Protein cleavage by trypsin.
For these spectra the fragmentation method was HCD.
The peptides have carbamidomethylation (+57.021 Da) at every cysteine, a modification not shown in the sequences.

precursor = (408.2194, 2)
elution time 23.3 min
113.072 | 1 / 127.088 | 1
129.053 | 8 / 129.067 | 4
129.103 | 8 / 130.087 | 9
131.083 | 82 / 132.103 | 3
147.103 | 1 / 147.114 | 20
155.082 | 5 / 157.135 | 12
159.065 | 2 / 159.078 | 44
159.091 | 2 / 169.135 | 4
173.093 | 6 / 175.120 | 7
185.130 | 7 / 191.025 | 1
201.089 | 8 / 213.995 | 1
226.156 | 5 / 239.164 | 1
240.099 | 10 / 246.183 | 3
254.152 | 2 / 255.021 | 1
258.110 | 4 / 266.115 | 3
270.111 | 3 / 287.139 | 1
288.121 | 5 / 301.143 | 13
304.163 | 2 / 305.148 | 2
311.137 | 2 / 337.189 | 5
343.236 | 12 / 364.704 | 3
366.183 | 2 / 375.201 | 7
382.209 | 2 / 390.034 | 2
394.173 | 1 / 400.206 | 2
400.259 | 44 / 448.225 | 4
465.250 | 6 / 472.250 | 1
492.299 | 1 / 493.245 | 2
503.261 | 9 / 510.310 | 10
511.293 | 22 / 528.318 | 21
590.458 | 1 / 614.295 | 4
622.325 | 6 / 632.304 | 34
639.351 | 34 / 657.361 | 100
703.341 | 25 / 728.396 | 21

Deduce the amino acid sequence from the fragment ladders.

The neutral mass of the precursor (m/z 408.2194, 2+) is 814.424 Da.

From a start of water plus a proton (19.018), the y ions read from the C-terminal end:
y1 147.114: +128.096 = K
y2 246.183: +99.069 = V
y3 343.236: +97.053 = P
y4 400.259: +57.023 = G
y5 528.318: +128.059 = Q
y6 657.361: +129.043 = E
y7 728.396: +71.035 = A
Step from the final y ion to the whole peptide (MH+): 87.04 = S

b series, reading in from the N-terminus, initial value a proton (1.007):
b2 159.078: +158.071 = maybe A + S, or G + T; order not shown
b3 288.121: +129.043 = E

SAEQGPVK, calculated mass 814.418 Da, is the peptide that was matched.

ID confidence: 99%
Interpreted peaks: {"y1": 147.114, "y2": 246.183, "y3": 343.236, "y4": 400.259, "y5": 528.318, "y6": 657.361, "y7": 728.396, "y7++": 364.704, "b2": 159.078, "b3": 288.121, "y1-H2O": 129.103, "y1-NH3": 130.087, "y5-NH3": 511.293, "y6-H2O": 639.351, "b3-H2O": 270.111, "a2": 131.083, "internal GP-CO": 127.088, "internal GP": 155.082, "internal AE-CO": 173.093, "internal AE": 201.089, "internal EQ-H2O": 240.099, "internal GPV": 254.152, "internal EQ": 258.110, "internal QGPV": 382.209}